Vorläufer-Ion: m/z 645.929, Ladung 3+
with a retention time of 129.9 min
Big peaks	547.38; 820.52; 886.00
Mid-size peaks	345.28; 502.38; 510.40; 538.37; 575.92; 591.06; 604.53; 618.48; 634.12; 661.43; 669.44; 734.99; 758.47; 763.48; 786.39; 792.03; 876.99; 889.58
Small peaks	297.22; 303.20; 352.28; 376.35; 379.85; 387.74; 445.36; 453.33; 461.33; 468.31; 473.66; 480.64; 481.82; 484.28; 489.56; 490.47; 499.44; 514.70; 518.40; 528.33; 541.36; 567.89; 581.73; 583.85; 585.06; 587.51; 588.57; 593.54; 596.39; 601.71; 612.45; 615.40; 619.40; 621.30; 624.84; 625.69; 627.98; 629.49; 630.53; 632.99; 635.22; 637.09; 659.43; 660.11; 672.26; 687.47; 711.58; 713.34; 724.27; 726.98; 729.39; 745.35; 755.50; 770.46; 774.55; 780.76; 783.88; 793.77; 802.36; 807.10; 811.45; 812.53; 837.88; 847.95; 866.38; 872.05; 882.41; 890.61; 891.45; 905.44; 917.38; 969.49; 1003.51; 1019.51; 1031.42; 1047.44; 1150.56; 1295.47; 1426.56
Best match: (+229.16)-DPGMGAM(+15.99)GGMGGGM(+15.99)GGGMF, possible, 45%; (+229.16)-DPGM(+15.99)GAMGGMGGGM(+15.99)GGGMF, unlikely, 30%
Assigned peaks for the first candidate: 820.52 b17 2+ | 886.00 b18 2+ | 510.40 b9 2+ | 734.99 b14 2+ | 669.44 b5-H2O | 604.53 b11 2+ | 786.39 y9 | 792.03 b16 2+ | 575.92 b10 2+ | 758.47 b6 | 661.43 b13 2+ | 763.48 b15 2+ | 345.28 b1 | 876.99 b18-H2O 2+ | 630.53 b4 | 729.39 y8 | 468.31 y5 | 905.44 b7 | 672.26 y7 | 1031.42 y12 | 615.40 y6 | 687.47 b5 | 297.22 y2 | 1150.56 b10 | 1019.51 b9 | 917.38 y10 | 499.44 b3

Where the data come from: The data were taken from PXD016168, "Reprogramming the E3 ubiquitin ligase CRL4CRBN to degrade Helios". Sampled organism(s): Homo sapiens. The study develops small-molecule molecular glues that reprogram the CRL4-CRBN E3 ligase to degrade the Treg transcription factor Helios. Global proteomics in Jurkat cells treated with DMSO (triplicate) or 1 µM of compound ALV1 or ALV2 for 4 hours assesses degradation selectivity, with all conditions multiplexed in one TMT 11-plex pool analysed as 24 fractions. Sample details: run type: fraction series; strain: Jurkat; material: cells; health: T-cell acute lymphoblastic leukemia cell line; time: 4 hours; tmt channels: vehicle (DMSO) x3, ALV1 1 µM, ALV2 1 µM; fraction: 22. Proteins were cut into peptides with trypsin. Measured on Orbitrap Fusion Lumos (CID). Fragment masses are of low resolution, good to about 0.5 m/z.